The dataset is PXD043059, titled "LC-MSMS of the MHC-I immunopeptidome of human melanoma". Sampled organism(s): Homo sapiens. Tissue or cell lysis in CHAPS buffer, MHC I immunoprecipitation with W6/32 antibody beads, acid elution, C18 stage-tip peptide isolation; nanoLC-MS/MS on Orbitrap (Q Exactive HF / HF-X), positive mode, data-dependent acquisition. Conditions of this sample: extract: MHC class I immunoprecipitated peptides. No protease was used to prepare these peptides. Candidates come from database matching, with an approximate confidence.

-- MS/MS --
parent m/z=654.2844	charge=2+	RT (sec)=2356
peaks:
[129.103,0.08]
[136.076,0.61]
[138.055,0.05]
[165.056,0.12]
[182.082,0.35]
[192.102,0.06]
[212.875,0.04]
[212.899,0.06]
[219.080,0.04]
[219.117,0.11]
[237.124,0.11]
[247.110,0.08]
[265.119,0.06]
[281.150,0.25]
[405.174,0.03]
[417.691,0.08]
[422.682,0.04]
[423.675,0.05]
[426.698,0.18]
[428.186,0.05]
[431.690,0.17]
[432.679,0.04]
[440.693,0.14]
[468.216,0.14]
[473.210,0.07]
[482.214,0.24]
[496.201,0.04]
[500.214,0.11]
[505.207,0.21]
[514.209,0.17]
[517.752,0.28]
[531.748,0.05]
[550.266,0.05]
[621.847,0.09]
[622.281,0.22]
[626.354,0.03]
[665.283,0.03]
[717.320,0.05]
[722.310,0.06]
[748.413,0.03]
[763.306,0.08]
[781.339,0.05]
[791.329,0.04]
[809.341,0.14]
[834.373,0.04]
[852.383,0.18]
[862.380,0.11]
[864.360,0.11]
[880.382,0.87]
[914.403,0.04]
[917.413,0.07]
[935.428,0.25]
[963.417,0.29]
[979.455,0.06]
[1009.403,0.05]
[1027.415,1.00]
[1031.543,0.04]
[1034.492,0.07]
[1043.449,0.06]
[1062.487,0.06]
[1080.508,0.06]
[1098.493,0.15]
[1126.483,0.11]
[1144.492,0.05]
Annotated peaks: y1 at 182.082, y2 at 281.150, y3 at 428.186, y8 at 914.403, y9 at 1043.449, y10 at 1144.492, b2 at 265.119, b4 at 550.266, b5 at 665.283, b6 at 722.310, b7 at 809.341, b7^2 at 405.174, b8 at 880.382, b8^2 at 440.693, b9 at 1027.415, b9^2 at 514.209, b10 at 1126.483, b2-H2O at 247.110, b7-H2O at 791.329, b8-H2O^2 at 431.690, b9-CH4SO at 963.417, b9-H2O at 1009.403, b9-H2O^2 at 505.207, b10-CH4SO at 1062.487, a2 at 237.124, a8 at 852.383, a10 at 1098.493, precursor-CH4SO^2 at 622.281, AM[+15.9949] internal at 219.080, imm(Y) at 136.076
Putative IDs:
#1 YTERDGSAM[+15.9949]VY (confidence 0.99)
Monoisotopic mass: 1306.5500 Da | Precursor mass error: +3.3 ppm | Precursor neutral mass: 1306.554 Da